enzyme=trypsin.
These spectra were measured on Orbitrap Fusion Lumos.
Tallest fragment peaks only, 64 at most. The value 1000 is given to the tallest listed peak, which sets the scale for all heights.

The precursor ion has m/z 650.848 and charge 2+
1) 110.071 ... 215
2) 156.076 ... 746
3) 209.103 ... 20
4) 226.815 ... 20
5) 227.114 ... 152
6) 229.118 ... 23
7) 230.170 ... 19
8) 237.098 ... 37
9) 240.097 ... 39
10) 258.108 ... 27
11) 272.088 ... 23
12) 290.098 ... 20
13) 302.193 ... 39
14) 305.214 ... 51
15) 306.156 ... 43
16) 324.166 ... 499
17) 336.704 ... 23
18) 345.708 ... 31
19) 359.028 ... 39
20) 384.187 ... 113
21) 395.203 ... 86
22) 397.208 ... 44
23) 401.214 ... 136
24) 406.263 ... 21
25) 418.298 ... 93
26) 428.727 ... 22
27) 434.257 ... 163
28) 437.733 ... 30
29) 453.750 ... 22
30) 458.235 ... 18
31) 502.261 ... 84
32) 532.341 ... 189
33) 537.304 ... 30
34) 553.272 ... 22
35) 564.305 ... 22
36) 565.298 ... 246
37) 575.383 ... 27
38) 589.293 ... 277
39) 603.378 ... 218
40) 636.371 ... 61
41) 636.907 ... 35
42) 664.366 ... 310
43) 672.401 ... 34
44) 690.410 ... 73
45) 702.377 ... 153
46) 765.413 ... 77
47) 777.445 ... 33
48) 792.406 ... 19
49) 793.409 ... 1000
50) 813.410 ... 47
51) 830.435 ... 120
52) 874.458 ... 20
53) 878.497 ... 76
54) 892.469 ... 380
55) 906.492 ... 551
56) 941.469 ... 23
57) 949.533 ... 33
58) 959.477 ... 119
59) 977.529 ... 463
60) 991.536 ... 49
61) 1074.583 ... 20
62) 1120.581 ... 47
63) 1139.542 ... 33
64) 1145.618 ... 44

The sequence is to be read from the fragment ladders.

The 2+ precursor ion, m/z 650.848, has neutral mass 1299.681 Da.

Here is the y series, read from the C-terminus and starting from water plus a proton (19.018):
y1 156.076: +137.058 = H
y2 227.114: +71.038 = A
y3 324.166: +97.052 = P
y4 395.203: +71.037 = A
Last y ion to whole peptide (MH+): 905.49 = a gap, left open

b ions: N-terminus first, starting mass one proton (1.007):
b1 434.257: +433.250 = E with the terminal +304.21
b2 565.298: +131.041 = M
b3 664.366: +99.068 = V
b4 793.409: +129.043 = E
b5 906.492: +113.083 = L/I
b6 977.529: +71.037 = A
b7 1074.583: +97.054 = P
b8 1145.618: +71.035 = A
Difference between MH+ less water and the last b ion: 137.06 = H

Sequence matched: (tmtpro)-EMVELAPAH (theoretical mass 1299.682 Da). Telling L from I takes more than these masses.

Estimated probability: 0.99
Ions assigned:
- y1, 156.076
- y2, 227.114
- y3, 324.166
- y4, 395.203
- b1, 434.257
- b2, 565.298
- b3, 664.366
- b4, 793.409
- b5, 906.492
- b6, 977.529
- b7, 1074.583
- b8, 1145.618
- y2-H2O, 209.103
- y3-H2O, 306.156
- a1, 406.263
- a2, 537.304
- a3, 636.371
- a4, 765.413
- a5, 878.497
- a6, 949.533
- int VE, 229.118
- Imm-H, 110.071
- whole tag, 305.214